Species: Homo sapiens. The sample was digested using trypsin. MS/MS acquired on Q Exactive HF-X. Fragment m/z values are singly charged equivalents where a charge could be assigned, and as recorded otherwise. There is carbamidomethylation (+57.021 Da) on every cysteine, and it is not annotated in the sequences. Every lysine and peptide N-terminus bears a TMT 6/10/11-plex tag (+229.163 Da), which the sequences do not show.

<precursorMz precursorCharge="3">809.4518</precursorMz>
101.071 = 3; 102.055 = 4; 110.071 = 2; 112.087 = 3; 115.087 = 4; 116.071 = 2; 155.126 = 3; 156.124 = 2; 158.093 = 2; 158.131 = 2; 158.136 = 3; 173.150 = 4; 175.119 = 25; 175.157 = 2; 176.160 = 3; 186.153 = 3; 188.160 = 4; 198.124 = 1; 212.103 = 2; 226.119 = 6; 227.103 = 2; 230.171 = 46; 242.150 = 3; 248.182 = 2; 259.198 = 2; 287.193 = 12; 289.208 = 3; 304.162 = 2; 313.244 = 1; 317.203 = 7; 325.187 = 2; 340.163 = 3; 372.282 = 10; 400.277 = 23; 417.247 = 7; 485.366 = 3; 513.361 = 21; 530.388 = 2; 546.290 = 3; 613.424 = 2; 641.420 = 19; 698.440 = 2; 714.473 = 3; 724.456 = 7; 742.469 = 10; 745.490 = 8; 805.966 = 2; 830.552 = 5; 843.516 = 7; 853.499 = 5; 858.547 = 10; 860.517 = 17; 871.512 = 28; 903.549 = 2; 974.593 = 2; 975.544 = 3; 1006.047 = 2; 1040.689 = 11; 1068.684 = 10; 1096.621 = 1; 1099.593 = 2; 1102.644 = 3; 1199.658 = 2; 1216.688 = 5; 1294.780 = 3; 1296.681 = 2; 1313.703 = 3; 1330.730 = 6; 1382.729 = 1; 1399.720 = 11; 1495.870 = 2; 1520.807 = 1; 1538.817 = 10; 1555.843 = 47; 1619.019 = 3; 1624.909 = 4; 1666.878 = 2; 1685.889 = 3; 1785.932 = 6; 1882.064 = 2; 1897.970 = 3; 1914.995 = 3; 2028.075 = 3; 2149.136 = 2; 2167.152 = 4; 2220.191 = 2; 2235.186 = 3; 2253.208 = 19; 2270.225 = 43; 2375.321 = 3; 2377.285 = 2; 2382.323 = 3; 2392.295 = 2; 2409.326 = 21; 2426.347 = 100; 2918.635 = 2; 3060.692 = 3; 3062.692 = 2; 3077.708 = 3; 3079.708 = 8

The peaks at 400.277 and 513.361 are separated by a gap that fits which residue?
gap=113.084; residue=leucine or isoleucine (L/I); residue mass=113.084

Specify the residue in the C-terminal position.
Arginine, written R.

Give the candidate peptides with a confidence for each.
* GLLQTEPQNNQAKELER | high, 99%

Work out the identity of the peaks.
immonium Q 101.07
immonium E 102.06
immonium R-NH3 112.09
y1-NH3 158.09
y1 175.12
whole tag 230.17
a1 259.20
b1 287.19
y2 304.16
int PQN 340.16
a2 372.28
b2 400.28
y3 417.25
a3 485.37
b3 513.36
y4 546.29
a4 613.42
b4 641.42
a5 714.47
b5-H2O 724.46
b5 742.47
a6 843.52
b6-H2O 853.50
b6 871.51
y5 903.55
y6 974.59
b8 1096.62
y7 1102.64
y8-NH3 1199.66
y8 1216.69
y9-NH3 1313.70
y9 1330.73
y11-NH3 1538.82
y11 1555.84
y12-H2O 1666.88
y13 1785.93
p 2426.35

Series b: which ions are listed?
b1, b2, b3, b4, b5, b6 and b8.